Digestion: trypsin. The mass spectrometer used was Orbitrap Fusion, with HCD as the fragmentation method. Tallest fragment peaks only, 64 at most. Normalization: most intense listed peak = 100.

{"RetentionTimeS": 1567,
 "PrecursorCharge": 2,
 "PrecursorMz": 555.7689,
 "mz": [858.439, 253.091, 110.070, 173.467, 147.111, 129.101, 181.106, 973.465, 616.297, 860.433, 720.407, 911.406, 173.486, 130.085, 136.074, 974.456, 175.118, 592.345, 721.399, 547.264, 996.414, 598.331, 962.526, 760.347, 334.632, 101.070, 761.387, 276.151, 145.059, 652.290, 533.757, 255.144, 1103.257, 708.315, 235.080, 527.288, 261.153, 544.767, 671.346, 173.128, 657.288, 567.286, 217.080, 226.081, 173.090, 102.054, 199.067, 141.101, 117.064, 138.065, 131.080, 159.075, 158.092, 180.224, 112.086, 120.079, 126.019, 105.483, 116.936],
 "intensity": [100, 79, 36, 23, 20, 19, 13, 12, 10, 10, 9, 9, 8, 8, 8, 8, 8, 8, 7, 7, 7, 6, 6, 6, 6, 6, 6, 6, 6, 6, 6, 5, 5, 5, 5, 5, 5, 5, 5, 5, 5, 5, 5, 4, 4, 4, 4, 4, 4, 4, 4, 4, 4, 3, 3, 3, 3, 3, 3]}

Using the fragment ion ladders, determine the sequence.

Precursor at m/z 555.7689 and 2+, hence neutral mass 1109.523 Da.

y ladder as read from the C-terminus, with water plus a proton (19.018) as the base:
y1 175.118: +156.100 = R
y? 527.288: +352.170 = an unassigned stretch
y? 598.331: +71.043 = A
y? 761.387: +163.056 = Y
y? 858.439: +97.052 = P
y? 973.465: +115.026 = D
Delta mass, final y ion to intact peptide (MH+): 137.07 = H

What the steps support is HDPYA[352.170]R; they leave the rest open.

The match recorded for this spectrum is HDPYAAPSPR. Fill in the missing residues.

352.170 = APSP (calculated 352.175)
The whole peptide comes to 1109.525 Da, against 1109.523 measured.

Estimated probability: 99%
Peak annotations: 110.070 is imm H; 112.086 is imm R-NH3; 136.074 is imm Y; 158.092 is y1-NH3+; 175.118 is y1+; 235.080 is b2-H2O+; 253.091 is b2+; 255.144 is y2-NH3+; 527.288 is y5+; 598.331 is y6+; 761.387 is y7+; 858.439 is y8+; 973.465 is y9+